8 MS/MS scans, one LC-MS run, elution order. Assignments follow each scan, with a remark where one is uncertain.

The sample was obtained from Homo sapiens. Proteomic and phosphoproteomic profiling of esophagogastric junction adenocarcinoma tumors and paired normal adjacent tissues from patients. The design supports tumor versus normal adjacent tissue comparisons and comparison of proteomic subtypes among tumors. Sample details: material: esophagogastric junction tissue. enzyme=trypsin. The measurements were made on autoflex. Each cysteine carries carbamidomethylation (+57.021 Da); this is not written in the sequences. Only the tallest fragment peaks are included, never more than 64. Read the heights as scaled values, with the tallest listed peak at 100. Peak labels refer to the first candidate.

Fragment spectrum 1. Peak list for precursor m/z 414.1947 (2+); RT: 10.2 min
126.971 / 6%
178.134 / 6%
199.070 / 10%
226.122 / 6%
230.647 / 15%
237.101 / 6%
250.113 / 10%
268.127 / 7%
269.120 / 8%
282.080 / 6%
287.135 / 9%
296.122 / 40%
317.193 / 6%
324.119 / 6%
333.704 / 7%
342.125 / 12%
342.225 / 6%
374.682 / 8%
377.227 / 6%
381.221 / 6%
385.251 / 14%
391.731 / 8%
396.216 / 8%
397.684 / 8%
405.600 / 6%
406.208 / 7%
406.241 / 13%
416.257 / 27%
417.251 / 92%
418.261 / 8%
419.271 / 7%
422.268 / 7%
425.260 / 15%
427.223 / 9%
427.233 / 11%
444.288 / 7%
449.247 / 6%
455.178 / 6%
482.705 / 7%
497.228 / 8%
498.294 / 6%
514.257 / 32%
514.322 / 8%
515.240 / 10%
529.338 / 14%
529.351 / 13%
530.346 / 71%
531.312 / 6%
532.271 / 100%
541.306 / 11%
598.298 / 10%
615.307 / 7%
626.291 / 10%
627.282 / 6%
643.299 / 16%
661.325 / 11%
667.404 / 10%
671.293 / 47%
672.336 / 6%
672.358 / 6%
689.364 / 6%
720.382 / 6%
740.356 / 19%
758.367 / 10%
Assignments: no assignments
Match: no reliable match

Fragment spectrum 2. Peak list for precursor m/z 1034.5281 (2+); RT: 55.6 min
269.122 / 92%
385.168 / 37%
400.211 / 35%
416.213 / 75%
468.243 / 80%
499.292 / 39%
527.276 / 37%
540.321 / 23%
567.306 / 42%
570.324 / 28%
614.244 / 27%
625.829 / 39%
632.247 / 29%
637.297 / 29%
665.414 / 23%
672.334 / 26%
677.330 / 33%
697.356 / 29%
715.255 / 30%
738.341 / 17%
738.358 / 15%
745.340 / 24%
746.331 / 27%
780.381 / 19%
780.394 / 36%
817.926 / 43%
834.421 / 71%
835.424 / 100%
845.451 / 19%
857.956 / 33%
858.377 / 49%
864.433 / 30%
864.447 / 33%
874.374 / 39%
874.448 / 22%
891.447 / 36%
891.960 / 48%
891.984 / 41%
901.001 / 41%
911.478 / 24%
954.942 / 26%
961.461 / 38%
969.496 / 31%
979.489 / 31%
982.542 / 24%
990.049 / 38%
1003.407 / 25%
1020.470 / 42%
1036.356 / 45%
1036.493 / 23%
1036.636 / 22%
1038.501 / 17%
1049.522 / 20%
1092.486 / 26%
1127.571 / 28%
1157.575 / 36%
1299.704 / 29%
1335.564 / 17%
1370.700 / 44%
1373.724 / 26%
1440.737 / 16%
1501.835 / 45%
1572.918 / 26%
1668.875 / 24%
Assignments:
677.330 → y6
891.447 → y8
1370.700 → y12
834.421 → y15(2+)
400.211 → b4
697.356 → b7
911.478 → b9
874.448 → y8-NH3
269.122 → b3-H2O
780.394 → b8-H2O
1373.724 → b13-NH3
Match: ASQLPAETLHQITELCGAK picked at isotope +1, probability 50%

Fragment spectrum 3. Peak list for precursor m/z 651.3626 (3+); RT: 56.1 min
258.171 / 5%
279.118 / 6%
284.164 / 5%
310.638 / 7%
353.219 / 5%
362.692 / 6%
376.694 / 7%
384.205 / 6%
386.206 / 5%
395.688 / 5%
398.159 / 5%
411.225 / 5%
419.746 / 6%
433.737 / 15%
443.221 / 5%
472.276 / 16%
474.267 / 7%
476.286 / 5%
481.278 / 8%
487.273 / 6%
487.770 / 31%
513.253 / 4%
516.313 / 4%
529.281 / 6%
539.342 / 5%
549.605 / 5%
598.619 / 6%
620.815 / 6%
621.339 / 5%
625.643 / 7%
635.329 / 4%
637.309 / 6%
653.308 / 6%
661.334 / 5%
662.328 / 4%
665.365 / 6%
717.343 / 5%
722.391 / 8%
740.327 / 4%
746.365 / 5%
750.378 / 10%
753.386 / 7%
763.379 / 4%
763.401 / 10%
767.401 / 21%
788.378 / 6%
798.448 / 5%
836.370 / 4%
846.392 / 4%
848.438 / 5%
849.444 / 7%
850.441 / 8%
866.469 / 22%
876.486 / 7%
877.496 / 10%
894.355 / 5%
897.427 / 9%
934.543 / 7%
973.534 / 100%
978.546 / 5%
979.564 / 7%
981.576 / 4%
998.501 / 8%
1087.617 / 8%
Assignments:
472.276 → y4
635.329 → y5
763.401 → y6
876.486 → y7
973.534 → y8
487.273 → y8(2+)
767.401 → b7
384.205 → b7(2+)
866.469 → b8
433.737 → b8(2+)
979.564 → b9
746.365 → y6-NH3
750.378 → b7-NH3
849.444 → b8-NH3
481.278 → b9-H2O(2+)
Match: QKPDQGIVIPLQYPVEK, probability 90%
Backbone bonds with an ion: 7 of 16 | Species: Homo sapiens | Termini: one end was not made by the enzyme

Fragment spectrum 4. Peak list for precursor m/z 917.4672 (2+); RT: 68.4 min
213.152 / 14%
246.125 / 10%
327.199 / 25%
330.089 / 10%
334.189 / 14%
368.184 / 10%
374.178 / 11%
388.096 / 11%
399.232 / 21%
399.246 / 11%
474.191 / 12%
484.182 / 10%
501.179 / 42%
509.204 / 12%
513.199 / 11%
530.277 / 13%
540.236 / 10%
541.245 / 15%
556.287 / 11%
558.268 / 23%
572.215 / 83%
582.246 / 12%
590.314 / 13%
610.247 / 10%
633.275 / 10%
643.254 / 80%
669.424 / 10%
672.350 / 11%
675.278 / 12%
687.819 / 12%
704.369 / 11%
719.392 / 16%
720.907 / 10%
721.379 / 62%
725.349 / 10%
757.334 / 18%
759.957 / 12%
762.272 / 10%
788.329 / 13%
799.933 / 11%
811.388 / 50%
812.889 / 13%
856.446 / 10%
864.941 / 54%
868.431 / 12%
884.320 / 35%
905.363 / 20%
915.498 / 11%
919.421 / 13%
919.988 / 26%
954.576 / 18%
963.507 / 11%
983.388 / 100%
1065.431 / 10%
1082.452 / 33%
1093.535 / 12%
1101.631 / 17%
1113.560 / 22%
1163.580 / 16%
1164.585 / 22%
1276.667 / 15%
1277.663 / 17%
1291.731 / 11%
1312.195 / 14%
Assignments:
374.178 → y3
721.379 → y6
963.507 → y8
1163.580 → y10
1276.667 → y11
811.388 → y14(2+)
327.199 → b3
558.268 → b5
1113.560 → b10
541.245 → b5-NH3
530.277 → a5
1164.585 → y10 iso1
1277.663 → y11 iso1
Match: LVNACLAEELPHIHAF, probability 85%
Backbone bonds with an ion: 7 of 15 | Species: Homo sapiens | Termini: one end was not made by the enzyme

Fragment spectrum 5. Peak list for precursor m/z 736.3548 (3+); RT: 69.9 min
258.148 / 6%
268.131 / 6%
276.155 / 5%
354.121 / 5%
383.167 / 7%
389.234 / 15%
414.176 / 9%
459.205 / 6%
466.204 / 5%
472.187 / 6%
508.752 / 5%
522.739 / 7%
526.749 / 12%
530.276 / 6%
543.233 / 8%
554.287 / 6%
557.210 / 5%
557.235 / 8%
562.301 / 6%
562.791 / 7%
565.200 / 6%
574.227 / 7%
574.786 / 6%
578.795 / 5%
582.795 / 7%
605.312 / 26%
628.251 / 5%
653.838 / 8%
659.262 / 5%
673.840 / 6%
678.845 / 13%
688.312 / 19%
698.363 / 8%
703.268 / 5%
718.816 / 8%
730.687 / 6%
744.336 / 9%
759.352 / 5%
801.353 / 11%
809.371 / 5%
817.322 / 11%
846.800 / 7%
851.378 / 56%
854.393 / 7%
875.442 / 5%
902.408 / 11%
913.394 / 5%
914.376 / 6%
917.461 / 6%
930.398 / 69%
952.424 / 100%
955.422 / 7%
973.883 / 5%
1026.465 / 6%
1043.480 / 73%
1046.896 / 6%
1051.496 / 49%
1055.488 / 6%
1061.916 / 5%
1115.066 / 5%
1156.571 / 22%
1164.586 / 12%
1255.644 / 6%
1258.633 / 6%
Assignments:
276.155 → y2
389.234 → y3
605.312 → y5
851.378 → y7
952.424 → y8
1051.496 → y9
1164.586 → y10
582.795 → y10(2+)
744.336 → b8
801.353 → b9
930.398 → b10
1043.480 → b11
1156.571 → b12
1255.644 → b13
258.148 → y2-H2O
902.408 → a10
730.687 → p-NH3(3+)
459.205 → internal DTIE
Match: IGLGCGEGGEIIVTDMDTIEK, probability 99%
Backbone bonds with an ion: 10 of 20 | Species: Homo sapiens | Termini: one end was not made by the enzyme

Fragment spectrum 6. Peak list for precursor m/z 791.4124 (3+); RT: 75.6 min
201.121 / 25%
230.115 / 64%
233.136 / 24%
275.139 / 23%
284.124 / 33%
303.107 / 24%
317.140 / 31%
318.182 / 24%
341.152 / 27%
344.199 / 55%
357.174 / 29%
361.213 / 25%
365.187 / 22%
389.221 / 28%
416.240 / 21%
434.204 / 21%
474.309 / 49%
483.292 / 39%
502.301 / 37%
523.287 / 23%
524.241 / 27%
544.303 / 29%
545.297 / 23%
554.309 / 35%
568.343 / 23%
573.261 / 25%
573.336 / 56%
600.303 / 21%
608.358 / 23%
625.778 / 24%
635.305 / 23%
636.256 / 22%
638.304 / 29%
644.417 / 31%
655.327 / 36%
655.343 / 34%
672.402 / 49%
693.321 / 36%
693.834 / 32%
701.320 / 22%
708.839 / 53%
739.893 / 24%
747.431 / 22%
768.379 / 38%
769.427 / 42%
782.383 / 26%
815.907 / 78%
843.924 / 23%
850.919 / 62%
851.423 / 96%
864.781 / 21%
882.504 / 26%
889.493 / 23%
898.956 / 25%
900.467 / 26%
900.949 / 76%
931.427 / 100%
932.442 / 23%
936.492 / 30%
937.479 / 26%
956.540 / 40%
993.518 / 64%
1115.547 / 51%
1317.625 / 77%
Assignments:
768.379 → y7
931.427 → y8
1115.547 → y10
1317.625 → y12
708.839 → y13(2+)
850.919 → y17(2+)
900.467 → y18(2+)
318.182 → b3
389.221 → b4
502.301 → b5
573.336 → b6
672.402 → b7
956.540 → b11
474.309 → a5
851.423 → y17(2+) iso1
Match: FGLALAVAGGVVN[Deamidated]SALYNVDAGHR, probability 85%
Backbone bonds with an ion: 10 of 23 | Species: Homo sapiens

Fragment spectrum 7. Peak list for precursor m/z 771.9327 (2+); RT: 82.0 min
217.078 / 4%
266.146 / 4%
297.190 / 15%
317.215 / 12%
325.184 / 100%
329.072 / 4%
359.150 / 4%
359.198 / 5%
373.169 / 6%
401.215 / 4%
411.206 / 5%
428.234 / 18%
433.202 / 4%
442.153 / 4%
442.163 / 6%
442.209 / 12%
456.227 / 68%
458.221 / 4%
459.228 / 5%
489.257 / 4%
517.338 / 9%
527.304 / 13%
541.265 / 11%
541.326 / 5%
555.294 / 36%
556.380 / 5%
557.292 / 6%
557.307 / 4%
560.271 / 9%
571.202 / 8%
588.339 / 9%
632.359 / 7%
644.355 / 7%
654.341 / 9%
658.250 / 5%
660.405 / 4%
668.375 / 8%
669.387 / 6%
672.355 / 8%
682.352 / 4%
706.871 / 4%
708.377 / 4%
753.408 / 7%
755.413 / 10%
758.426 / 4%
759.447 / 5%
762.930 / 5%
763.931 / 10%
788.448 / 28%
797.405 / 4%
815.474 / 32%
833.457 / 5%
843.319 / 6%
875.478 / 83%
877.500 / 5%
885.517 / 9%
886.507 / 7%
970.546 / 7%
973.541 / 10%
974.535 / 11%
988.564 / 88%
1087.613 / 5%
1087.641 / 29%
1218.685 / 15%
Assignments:
317.215 → y3
517.338 → y5
632.359 → y6
788.448 → y8
875.478 → y9
988.564 → y10
1087.641 → y11
1218.685 → y12
325.184 → b3
456.227 → b4
555.294 → b5
668.375 → b6
755.413 → b7
970.546 → y10-H2O
297.190 → a3
428.234 → a4
762.930 → p-H2O(2+)
373.169 → internal GVDT
Match: [Delta:H(2)C(2)]-LGQMVLSGVDTVLGK, probability 90%
Backbone bonds with an ion: 8 of 14 | Species: Homo sapiens

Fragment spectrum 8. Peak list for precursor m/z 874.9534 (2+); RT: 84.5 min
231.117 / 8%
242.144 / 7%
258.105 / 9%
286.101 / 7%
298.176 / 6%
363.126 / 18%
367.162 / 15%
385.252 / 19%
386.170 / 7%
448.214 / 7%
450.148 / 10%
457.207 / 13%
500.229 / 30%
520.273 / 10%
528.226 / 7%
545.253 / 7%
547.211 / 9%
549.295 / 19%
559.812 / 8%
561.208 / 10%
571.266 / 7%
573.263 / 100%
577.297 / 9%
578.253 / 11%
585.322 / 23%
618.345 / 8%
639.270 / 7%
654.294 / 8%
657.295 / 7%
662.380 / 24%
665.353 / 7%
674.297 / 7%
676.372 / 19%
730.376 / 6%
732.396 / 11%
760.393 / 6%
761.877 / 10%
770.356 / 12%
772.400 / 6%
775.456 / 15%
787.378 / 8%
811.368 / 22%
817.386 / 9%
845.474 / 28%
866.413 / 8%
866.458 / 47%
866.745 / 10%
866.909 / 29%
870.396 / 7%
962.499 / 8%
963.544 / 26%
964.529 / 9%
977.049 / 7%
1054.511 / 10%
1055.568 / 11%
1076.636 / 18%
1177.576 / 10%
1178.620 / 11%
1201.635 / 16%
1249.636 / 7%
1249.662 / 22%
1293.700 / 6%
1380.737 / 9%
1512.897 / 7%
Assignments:
500.229 → y5
571.266 → y6
585.322 → b5
732.396 → b6
845.474 → b7
1178.620 → b9
1249.662 → b10
665.353 → b11-NH3(2+)
Match: KEDLVFIFWAPESAP, probability 75%